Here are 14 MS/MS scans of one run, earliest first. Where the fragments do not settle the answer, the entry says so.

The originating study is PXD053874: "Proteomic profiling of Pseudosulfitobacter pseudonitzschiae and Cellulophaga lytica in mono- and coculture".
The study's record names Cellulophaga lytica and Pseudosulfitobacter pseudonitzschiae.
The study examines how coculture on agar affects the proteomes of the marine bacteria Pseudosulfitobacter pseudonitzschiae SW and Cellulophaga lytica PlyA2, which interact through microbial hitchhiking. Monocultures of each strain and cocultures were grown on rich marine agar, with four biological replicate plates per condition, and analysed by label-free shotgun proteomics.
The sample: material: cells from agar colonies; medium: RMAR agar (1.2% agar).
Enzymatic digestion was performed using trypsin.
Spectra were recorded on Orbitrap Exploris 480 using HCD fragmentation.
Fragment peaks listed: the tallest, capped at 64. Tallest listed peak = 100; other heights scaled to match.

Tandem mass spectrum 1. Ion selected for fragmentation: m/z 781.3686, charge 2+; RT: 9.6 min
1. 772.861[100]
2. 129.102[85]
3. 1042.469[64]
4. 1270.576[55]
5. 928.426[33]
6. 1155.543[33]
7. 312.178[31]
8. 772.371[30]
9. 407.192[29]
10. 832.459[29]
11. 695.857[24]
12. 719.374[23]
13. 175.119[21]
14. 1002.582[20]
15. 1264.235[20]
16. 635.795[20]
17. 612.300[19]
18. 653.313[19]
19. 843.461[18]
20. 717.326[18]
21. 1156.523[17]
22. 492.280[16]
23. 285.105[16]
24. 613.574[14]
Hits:
1. KYDLNTNTNGEHR	90%
Identified fragments:
y1 175.119
y2 312.178
y8 928.426
y9 1042.469
y10 1155.543
y11 1270.576
y11^2 635.795
y12^2 717.326
b3 407.192
p-H2O^2 772.371
p-NH3^2 772.861

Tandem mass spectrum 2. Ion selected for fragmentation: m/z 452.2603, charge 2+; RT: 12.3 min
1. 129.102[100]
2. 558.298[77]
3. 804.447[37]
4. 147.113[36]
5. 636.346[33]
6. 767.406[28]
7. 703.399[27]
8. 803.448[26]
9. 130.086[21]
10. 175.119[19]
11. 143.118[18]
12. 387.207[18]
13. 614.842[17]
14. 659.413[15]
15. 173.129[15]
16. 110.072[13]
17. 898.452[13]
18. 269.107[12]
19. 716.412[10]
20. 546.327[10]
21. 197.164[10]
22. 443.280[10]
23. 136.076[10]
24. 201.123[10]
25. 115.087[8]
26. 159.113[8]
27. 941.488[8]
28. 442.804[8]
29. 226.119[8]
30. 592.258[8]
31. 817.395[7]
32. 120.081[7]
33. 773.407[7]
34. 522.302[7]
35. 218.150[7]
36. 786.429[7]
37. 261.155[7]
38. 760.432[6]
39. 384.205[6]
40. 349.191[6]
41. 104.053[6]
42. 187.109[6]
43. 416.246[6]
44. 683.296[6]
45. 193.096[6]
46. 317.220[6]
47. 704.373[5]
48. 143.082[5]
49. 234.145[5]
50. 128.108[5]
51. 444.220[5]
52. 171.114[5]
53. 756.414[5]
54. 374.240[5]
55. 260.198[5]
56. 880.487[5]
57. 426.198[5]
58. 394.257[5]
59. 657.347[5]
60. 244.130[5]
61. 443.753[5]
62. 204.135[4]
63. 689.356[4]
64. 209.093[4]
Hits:
1. VTNETVLK	99%
Identified fragments:
y1 147.113
y2 260.198
y6 703.399
y7 804.447
b2 201.123
y1-H2O 129.102
y1-NH3 130.086
y7-H2O 786.429
b4-H2O 426.198
a2 173.129
p-NH3^2 443.753

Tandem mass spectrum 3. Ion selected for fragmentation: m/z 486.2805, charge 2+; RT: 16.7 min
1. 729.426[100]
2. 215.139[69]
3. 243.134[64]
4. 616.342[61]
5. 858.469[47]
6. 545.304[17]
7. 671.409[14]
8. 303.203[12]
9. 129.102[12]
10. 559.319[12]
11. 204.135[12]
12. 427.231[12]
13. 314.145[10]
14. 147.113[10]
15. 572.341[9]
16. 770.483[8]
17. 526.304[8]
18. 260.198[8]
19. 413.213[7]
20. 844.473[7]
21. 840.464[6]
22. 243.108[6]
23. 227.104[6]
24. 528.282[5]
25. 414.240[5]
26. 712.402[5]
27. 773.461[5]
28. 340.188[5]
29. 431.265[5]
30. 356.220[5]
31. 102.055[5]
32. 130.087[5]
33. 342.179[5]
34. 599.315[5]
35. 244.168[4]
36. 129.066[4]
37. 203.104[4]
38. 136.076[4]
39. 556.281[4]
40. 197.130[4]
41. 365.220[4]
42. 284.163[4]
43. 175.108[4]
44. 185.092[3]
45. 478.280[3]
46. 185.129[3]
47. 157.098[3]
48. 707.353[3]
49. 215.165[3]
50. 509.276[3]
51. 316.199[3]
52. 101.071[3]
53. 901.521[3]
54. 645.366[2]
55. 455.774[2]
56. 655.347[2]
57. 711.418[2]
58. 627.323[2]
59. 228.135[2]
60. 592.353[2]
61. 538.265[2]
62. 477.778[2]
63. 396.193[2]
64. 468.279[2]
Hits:
1. IEIANQVGK	99%
Identified fragments:
y1 147.113
y2 204.135
y3 303.203
y4 431.265
y5 545.304
y6 616.342
y7 729.426
y7^2 365.220
y8 858.469
b2 243.134
b3 356.220
y1-H2O 129.102
y1-NH3 130.087
y4-NH3 414.240
y5-NH3 528.282
y6-NH3 599.315
y7-NH3 712.402
y8-H2O 840.464
a2 215.139
internal VG 157.098
internal IA 185.129
internal QV 228.135
internal NQ 243.108
internal ANQ 314.145
internal NQV 342.179
internal ANQV 413.213
internal IANQ 427.231
imm Q 101.071
imm E 102.055

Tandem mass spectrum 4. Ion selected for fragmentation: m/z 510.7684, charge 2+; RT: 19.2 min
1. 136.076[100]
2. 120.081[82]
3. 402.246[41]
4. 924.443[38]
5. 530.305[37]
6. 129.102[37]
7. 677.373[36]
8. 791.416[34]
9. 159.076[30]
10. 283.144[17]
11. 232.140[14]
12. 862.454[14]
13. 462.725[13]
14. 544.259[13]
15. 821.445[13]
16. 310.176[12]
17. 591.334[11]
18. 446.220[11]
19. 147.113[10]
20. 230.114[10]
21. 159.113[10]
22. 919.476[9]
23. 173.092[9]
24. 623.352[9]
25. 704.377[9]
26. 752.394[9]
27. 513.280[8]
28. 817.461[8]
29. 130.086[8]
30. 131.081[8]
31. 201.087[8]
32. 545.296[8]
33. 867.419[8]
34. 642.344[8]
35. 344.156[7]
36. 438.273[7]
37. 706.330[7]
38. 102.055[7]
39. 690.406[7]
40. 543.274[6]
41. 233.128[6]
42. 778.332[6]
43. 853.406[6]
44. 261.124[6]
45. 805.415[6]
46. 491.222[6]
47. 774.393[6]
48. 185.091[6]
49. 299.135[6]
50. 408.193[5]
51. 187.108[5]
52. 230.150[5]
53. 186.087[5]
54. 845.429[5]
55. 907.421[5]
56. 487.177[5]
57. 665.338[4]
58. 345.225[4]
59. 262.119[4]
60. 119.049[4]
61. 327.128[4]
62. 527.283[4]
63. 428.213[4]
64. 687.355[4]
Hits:
1. TGANFQGIGR	99%
Identified fragments:
y2 232.140
y3 345.225
y4 402.246
y5 530.305
y6 677.373
y7 791.416
y8 862.454
y9 919.476
b2 159.076
b3 230.114
b4 344.156
b5 491.222
y5-NH3 513.280
y7-NH3 774.393
y8-NH3 845.429
b4-NH3 327.128
a2 131.081
internal AN 186.087
internal NF 262.119
imm F 120.081
Probably co-isolated: VSTKEPYFYGDENAKYK, charge 4, m/z 510.50; its peaks: y1 147.113, b2 187.108, y2 310.176, y3 438.273, b5 545.296, y5 623.352, b6 642.344, y6 752.394, b7 805.415, y7 867.419, y8 924.443

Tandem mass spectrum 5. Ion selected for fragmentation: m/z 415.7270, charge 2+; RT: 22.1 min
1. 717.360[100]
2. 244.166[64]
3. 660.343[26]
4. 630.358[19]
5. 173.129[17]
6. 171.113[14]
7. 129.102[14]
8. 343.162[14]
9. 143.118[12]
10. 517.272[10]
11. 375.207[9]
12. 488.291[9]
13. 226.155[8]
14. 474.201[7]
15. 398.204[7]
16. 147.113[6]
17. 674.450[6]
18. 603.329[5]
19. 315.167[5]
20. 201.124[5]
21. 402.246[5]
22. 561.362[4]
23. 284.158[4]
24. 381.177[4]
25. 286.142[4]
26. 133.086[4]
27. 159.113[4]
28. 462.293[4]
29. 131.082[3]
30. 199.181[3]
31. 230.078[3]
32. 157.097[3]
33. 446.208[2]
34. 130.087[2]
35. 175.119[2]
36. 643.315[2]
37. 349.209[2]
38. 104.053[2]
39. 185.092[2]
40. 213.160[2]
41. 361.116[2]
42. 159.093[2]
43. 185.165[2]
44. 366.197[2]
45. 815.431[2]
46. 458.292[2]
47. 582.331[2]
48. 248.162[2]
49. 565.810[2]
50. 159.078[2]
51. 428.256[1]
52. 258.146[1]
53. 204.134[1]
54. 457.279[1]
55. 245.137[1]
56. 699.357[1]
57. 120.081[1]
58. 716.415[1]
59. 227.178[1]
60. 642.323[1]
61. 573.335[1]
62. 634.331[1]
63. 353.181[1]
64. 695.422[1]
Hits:
1. LGGDLMPK	99%
Identified fragments:
y1 147.113
y2 244.166
y3 375.207
y4 488.291
y6 660.343
y7 717.360
b2 171.113
b4 343.162
y1-H2O 129.102
y1-NH3 130.087
y2-H2O 226.155
y6-H2O 642.323
y6-NH3 643.315
a2 143.118
a4 315.167
internal GGD 230.078
internal GDL 286.142
imm M 104.053

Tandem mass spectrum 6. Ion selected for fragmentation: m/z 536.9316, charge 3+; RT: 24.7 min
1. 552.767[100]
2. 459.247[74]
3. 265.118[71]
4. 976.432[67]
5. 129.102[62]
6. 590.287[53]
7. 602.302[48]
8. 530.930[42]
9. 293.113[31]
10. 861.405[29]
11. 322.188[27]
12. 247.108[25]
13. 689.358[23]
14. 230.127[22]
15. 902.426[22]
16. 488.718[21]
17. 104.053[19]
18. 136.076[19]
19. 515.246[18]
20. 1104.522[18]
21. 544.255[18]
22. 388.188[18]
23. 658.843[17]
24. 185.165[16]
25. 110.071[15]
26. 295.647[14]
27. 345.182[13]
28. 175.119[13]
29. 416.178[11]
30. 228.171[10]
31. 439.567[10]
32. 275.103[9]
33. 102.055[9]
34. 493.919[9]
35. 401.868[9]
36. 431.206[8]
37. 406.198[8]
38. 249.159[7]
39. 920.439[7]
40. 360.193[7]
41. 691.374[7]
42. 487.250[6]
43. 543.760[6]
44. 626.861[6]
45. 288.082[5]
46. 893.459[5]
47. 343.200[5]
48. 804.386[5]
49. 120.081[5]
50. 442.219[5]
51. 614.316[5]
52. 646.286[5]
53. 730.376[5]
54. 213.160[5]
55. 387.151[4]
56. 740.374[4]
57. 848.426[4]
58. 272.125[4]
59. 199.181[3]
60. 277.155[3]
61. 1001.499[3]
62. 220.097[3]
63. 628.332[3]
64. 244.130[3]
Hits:
1. EYIVKDGDVMHFR	90%
Identified fragments:
y1 175.119
y2 322.188
y3 459.247
y3^2 230.127
y4 590.287
y4^2 295.647
y5 689.358
y5^2 345.182
y6 804.386
y7 861.405
y7^2 431.206
y8 976.432
y8^2 488.718
y9 1104.522
y9^2 552.767
y10^2 602.302
y10^3 401.868
y11^2 658.843
y11^3 439.567
y12^2 740.374
y12^3 493.919
b2 293.113
b3 406.198
b8 920.439
y3-NH3 442.219
y9-H2O^2 543.760
y9-NH3^2 544.255
b2-H2O 275.103
b3-H2O 388.188
b6-H2O 730.376
b8-H2O 902.426
b9-H2O 1001.499
a1 102.055
a2 265.118
p-H2O^3 530.930
internal IV-CO 185.165
internal IV 213.160
internal VK 228.171
internal KD 244.130
internal YI-CO 249.159
internal GDV 272.125
internal YI 277.155
internal DGD 288.082
internal VKD 343.200
internal DGDV 387.151
internal MHF 416.178
internal VMHF 515.246
imm M 104.053
imm H 110.071
imm F 120.081
imm Y 136.076

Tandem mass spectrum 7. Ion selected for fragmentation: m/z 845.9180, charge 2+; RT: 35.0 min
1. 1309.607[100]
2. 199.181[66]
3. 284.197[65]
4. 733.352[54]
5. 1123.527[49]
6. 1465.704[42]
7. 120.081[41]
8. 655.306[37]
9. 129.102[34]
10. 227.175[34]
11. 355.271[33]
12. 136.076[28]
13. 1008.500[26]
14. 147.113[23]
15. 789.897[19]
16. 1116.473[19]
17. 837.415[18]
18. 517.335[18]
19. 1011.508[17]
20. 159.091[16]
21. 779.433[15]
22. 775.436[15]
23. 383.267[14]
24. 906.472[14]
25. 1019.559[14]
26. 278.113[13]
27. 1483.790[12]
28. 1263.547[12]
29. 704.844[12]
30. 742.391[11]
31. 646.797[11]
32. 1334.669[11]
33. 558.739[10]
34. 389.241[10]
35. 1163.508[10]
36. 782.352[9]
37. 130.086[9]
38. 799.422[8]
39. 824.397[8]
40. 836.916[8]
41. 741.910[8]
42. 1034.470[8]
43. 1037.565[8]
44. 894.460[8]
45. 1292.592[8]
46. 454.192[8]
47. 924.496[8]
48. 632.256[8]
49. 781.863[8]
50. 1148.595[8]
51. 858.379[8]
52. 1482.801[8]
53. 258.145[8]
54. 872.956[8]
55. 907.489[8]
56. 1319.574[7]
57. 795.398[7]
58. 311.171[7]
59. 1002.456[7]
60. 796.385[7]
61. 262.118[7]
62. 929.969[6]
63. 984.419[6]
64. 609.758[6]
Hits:
1. EAGVDAELMGSLGNSIK	90%
Identified fragments:
y1 147.113
y8 775.436
y9 906.472
y10 1019.559
y11 1148.595
y13 1334.669
y1-H2O 129.102
y1-NH3 130.086
b5-H2O 454.192
p-H2O^2 836.916
p-NH3^2 837.415

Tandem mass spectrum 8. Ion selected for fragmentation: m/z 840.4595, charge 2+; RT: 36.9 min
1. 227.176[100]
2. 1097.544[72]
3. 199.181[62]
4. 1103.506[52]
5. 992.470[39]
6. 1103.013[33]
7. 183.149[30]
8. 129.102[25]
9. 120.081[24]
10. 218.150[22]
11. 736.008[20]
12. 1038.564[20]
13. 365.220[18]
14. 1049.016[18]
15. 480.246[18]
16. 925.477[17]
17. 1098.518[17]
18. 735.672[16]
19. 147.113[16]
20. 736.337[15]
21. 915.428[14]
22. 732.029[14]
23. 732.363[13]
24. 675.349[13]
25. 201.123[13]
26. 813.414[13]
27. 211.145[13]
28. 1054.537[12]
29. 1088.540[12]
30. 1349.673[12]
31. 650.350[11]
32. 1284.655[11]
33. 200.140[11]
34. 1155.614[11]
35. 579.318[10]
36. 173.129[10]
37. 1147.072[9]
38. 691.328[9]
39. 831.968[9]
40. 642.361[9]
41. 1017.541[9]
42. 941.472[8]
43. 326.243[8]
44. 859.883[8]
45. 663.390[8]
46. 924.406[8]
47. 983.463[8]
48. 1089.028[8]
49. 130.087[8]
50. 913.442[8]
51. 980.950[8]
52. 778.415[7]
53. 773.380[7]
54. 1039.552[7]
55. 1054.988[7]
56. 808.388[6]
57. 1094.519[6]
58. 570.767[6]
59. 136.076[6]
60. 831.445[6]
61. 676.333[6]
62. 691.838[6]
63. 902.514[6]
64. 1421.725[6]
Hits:
1. KANTNILFDFNAIAK	99%
Identified fragments:
y1 147.113
y2 218.150
y6 663.390
y7 778.415
y8 925.477
y9 1038.564
b2 200.140
b6 642.361
b8 902.514
b9 1017.541
b12 1349.673
b12^2 675.349
y1-H2O 129.102
y1-NH3 130.087
y2-NH3 201.123
p-H2O^2 831.445
imm F 120.081

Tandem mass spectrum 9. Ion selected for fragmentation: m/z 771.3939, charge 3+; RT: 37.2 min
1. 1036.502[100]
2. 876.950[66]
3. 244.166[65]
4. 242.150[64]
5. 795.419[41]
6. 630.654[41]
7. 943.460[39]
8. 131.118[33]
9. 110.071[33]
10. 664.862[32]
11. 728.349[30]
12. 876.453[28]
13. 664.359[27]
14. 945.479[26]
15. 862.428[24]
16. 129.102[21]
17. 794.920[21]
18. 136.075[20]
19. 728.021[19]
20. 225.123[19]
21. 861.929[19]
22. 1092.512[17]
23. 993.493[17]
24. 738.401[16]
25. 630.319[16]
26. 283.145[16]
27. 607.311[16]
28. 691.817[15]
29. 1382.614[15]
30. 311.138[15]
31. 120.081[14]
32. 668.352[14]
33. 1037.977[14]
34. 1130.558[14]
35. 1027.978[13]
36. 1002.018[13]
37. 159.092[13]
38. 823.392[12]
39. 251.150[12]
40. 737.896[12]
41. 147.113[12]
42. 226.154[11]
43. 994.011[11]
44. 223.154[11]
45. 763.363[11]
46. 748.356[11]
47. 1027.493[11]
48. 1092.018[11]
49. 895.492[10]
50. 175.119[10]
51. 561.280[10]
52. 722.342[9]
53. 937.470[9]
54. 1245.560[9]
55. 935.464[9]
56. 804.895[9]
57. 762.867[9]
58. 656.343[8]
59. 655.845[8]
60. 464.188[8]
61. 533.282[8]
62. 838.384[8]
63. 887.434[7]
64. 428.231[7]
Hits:
1. FYLHYNFPPFSTGEARPLR	90%
Identified fragments:
y1 175.119
y12^2 664.359
y13^2 737.896
y14^2 794.920
y15^2 876.453
y16^3 630.319
b2 311.138
b4 561.280
b6 838.384
y11-NH3^2 607.311
y12-NH3^2 655.845
a2 283.145
imm H 110.071
imm F 120.081
imm Y 136.075
y12-NH3^2 M+1 656.343
y12^2 M+1 664.862
y13^2 M+1 738.401

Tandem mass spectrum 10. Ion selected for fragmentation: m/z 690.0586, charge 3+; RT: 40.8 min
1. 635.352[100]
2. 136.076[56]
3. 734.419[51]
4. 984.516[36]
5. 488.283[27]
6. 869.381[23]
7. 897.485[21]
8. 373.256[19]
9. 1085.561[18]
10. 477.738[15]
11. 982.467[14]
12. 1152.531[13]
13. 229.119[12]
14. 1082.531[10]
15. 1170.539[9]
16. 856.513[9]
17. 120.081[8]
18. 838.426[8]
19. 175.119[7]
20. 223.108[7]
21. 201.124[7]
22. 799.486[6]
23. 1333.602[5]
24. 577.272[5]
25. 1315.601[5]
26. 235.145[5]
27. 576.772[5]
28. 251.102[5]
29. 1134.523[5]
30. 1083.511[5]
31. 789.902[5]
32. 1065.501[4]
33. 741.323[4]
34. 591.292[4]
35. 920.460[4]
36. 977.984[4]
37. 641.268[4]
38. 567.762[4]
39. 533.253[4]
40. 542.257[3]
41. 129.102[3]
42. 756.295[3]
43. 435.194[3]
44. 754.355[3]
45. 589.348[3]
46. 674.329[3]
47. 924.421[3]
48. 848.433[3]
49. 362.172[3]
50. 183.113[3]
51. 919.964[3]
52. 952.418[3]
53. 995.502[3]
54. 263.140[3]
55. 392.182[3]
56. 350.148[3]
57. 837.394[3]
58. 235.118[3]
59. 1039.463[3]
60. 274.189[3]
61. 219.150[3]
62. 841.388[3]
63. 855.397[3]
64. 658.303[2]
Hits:
1. LLKELNDADSIGPIMLGLR	60%
Identified fragments:
y1 175.119
y5 589.348
y7 799.486
y8 856.513
y16-H2O^2 848.433
b9-NH3 995.502
b10-NH3 1082.531
Probably co-isolated: LDYPHDQITSYVFDVVR, charge 3, m/z 689.68; its peaks: b2 229.119, y2 274.189, y3 373.256, b3 392.182, y4 488.283, y5 635.352, y6 734.419, b6 741.323, b7 869.381, y7 897.485, b8 982.467, y8 984.516, b9 1083.511, y9 1085.561, b10 1170.539, b11 1333.602

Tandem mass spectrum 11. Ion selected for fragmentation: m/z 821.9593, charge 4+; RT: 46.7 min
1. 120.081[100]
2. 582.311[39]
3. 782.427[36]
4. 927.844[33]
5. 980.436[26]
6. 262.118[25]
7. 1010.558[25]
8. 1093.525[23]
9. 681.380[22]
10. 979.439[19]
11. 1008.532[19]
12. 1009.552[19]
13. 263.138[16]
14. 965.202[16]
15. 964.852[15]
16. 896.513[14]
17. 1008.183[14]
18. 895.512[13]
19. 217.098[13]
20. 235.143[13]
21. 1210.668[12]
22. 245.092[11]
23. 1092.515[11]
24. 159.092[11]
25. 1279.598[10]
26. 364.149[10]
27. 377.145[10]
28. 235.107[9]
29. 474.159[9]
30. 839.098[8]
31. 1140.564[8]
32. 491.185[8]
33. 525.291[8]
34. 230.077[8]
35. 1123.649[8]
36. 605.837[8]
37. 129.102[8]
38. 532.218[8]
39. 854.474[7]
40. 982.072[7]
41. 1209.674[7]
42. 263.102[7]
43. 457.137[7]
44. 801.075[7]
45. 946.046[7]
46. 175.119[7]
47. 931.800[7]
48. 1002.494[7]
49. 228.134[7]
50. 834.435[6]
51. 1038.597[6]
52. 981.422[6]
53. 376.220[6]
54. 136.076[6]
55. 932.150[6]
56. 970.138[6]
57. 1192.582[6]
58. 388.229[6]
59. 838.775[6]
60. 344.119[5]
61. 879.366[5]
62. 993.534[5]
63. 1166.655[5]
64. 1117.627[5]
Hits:
1. VYIQPASHGTGVIAGGALRAVLEAVGVHDVLSK	60%
Identified fragments:
y8 854.474
y19^2 946.046
y28^3 895.512
y29^3 927.844
b2 263.138
b3 376.220
b24^2 1166.655
y1-H2O 129.102
b11-H2O 1093.525
a2 235.143
imm Y 136.076

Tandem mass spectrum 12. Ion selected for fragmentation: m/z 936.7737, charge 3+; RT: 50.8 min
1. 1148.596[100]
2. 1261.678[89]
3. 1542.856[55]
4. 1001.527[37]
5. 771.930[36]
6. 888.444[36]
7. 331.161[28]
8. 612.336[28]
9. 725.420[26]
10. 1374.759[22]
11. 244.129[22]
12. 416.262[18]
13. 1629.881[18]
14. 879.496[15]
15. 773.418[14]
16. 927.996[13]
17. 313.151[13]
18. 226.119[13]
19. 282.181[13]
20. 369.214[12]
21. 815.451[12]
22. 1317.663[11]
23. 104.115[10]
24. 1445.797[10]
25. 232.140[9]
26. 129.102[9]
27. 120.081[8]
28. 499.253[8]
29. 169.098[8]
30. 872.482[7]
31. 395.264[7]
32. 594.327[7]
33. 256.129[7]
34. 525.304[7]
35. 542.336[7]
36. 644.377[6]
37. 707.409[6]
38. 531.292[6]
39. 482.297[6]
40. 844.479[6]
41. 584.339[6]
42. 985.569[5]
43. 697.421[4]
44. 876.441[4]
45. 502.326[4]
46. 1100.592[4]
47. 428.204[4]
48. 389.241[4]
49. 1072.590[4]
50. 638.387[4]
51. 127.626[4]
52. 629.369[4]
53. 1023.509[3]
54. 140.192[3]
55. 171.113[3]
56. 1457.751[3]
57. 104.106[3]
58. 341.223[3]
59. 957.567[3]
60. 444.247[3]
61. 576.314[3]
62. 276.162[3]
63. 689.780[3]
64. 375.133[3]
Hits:
1. EMNVLDNEGDNFLGGMDIDNLIIEK	90%
Identified fragments:
y3 389.241
y4 502.326
y7 844.479
y8 957.567
y9 1072.590
y12 1317.663
b3 375.133
y1-H2O 129.102
imm F 120.081
Probably co-isolated: DKSPAIIFIDEIDAIGR, charge 2, m/z 937.01; its peaks: y2 232.140, b2 244.129, b3 331.161, y4 416.262, b5 499.253, y5 531.292, b6 612.336, y6 644.377, b7 725.420, y7 773.418, y8 888.444, b9 985.569, y9 1001.527, y10 1148.596, y11 1261.678, y12 1374.759, y13 1445.797, b13 1457.751, y14 1542.856, y15 1629.881

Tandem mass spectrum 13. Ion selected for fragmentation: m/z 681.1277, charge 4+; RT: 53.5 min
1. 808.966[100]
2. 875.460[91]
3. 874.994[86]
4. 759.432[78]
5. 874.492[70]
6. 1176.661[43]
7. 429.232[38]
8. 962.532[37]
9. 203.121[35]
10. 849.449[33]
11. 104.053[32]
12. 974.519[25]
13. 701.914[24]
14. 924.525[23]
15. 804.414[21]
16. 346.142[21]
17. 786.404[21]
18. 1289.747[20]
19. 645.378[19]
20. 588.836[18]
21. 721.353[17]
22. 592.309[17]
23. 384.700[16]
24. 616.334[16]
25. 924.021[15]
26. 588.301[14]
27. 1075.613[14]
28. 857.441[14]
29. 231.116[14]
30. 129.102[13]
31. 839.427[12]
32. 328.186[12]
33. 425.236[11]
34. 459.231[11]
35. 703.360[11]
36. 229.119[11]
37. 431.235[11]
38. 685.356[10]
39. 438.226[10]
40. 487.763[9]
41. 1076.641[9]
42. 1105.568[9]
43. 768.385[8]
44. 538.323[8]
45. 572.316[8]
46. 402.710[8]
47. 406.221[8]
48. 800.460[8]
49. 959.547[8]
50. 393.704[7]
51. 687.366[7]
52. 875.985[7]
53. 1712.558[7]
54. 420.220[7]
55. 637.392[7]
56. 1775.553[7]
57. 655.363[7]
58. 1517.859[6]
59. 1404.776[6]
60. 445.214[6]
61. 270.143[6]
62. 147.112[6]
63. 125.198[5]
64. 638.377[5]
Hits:
1. SSIKAESTAVMVDIITILKEYPNAK	99%
Identified fragments:
y1 147.112
y5 592.309
y6 721.353
y7 849.449
y8 962.532
y9 1075.613
y10 1176.661
y10^2 588.836
y11 1289.747
y11^2 645.378
y12^2 701.914
y13 1517.859
y13^2 759.432
y14^2 808.966
y15^2 874.492
y16^2 924.021
y17^2 959.547
b6 616.334
b7 703.360
b8 804.414
b8^2 402.710
b9 875.460
b9^2 438.226
b10 974.519
b10^2 487.763
b11 1105.568
y1-H2O 129.102
y14-NH3^2 800.460
b3-H2O 270.143
b7-H2O 685.356
b8-H2O 786.404
b8-H2O^2 393.704
b9-H2O 857.441
internal VM-CO 203.121
internal DI 229.119
internal VM 231.116
internal VDI 328.186
internal MVD 346.142
internal VMVD 445.214
internal MVDI 459.231
imm M 104.053
y15^2 M+1 874.994
y16^2 M+1 924.525

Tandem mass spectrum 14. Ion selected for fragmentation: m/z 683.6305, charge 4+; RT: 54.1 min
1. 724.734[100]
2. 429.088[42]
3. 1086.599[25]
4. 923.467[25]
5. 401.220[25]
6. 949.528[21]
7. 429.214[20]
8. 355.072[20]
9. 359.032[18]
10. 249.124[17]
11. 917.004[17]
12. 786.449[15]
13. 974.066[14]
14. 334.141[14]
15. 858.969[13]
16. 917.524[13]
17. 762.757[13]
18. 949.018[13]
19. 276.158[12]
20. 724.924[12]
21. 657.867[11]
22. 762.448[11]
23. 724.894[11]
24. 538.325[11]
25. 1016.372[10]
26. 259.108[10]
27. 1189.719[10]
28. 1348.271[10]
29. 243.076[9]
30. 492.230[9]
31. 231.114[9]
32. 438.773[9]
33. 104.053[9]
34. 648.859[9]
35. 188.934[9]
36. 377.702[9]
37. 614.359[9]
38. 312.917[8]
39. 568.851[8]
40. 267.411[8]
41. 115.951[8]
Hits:
1. EFGLIPEIIGRLPVLTHMNPLDEK	60%
Identified fragments:
y2 276.158
y8^2 492.230
y16^2 917.004
y19^2 1086.599
y19^3 724.734
b3 334.141
b2-H2O 259.108
b4-H2O 429.214
a2 249.124
imm M 104.053